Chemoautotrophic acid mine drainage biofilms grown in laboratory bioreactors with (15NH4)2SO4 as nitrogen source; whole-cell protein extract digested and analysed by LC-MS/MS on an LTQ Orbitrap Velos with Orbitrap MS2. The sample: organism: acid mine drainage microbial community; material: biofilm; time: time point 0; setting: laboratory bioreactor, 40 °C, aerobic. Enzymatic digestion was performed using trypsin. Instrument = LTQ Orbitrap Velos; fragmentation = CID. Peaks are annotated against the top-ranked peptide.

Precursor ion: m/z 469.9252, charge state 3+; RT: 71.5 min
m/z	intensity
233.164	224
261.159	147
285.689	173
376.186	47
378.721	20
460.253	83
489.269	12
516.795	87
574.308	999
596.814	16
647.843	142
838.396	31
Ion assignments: y_5++ (285.689), y_7++ (378.721), y_8++ (460.253), y_9++ (516.795), y_10++ (574.308), y_11++ (647.843), b_2 (261.159), b_3 (376.186), b_4 (489.269), b_7 (838.396), a_2 (233.164)
Interpretation: LFDLYAN[Deamidated]VRPAK
Est. probability: 0.98
PTMs: deamidation on N7
Calculated monoisotopic mass: 1406.7558 Da
Measured neutral mass: 1406.754 Da